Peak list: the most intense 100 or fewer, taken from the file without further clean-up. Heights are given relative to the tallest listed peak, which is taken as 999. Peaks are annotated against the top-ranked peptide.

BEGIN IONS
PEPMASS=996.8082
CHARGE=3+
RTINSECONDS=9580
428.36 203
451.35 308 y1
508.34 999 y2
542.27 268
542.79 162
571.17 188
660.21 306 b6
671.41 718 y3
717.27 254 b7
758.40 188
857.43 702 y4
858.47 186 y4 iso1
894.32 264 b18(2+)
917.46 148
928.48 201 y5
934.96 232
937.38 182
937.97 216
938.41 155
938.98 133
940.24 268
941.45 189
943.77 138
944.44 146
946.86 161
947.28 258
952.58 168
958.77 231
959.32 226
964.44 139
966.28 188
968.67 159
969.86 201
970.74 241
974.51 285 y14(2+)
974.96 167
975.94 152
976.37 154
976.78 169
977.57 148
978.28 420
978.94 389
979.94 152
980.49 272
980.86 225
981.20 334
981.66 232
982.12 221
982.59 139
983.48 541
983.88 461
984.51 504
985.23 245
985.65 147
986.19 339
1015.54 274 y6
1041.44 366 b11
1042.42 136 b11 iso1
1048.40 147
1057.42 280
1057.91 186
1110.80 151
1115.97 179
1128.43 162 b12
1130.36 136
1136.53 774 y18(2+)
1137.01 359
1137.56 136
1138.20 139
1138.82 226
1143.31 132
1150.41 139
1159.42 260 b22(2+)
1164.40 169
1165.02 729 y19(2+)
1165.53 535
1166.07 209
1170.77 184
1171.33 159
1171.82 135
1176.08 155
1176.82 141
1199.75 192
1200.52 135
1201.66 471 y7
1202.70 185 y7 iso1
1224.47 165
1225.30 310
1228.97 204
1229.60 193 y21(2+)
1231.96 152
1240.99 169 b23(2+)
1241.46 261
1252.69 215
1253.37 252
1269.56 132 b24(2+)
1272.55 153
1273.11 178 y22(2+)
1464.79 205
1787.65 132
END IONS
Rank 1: [+42.0106]-SWESGAGPGLGSQGM[+15.9949]DLVWSAWYGK[+304.2071]
Match confidence: 0.99
Modified residues: acetylation on the N-terminus, oxidation on M15 and a TMTpro tag on K25 | Error: -1.9 ppm | Intensity explained: 33% | Bond coverage: 13 of 24 | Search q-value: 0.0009 | Source protein: Ribosomal biogenesis protein LAS1L (LAS1L, Q9Y4W2) | Protein positions: 2-26 | Organism: Homo sapiens | Precursor neutral mass: 2987.403 Da | Order taken from the database: S1-E3, G5-A6, P8-G11, Q13-V18

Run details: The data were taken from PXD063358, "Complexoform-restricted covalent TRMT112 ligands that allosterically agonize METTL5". Sample species: Homo sapiens. Conditions of this sample: strain: Ramos; material: cells; extract: streptavidin enrichment of probe-labelled proteins (protein-directed ABPP); method: TMT multiplex, MS3, Orbitrap; multiplexed conditions: DMSO or competitors FWG-1A, FWG-1B, FWG-2A, FWG-2B (50 µM, 3 h) followed by alkyne probes FWG-3A, FWG-3B, FWG-4A, FWG-4B (10 µM, 1 h); fraction: 09. The proteins had been digested by trypsin. Peptides were fragmented with CID. Fragment m/z values are accurate only to about 0.5.